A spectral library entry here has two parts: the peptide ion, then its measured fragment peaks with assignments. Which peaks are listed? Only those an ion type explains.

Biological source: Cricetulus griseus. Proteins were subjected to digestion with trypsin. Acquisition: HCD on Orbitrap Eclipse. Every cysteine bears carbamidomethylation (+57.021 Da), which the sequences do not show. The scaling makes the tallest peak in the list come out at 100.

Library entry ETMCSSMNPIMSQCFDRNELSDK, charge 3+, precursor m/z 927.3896
203.103  10 = a2, 213.087  24 = b2-H2O, 231.098  16 = b2, 344.128  24 = b3-H2O, 349.172  15 = y3, 462.257  8 = y4, 504.159  11 = b4-H2O, 749.834  10 = y12²⁺
750.336  11 = y12²⁺ 13C, 815.356  12 = y13²⁺, 815.857  17 = y13²⁺ 13C, 861.444  10 = y7, 862.443  11 = y7 13C, 920.424  52 = y15²⁺, 920.925  100 = y15²⁺ 13C, 977.445  23 = y16²⁺
977.946  48 = y16²⁺ 13C, 1042.965  14 = y17²⁺, 1043.466  34 = y17²⁺ 13C, 1086.481  20 = y18²⁺, 1086.982  51 = y18²⁺ 13C, 1121.492  8 = y19-NH3²⁺, 1129.997  26 = y19²⁺, 1210.011  14 = y20²⁺
1498.659  11 = y12, 1499.660  12 = y12 13C, 1629.702  8 = y13, 1630.703  9 = y13 13C
Posterior probability: 99%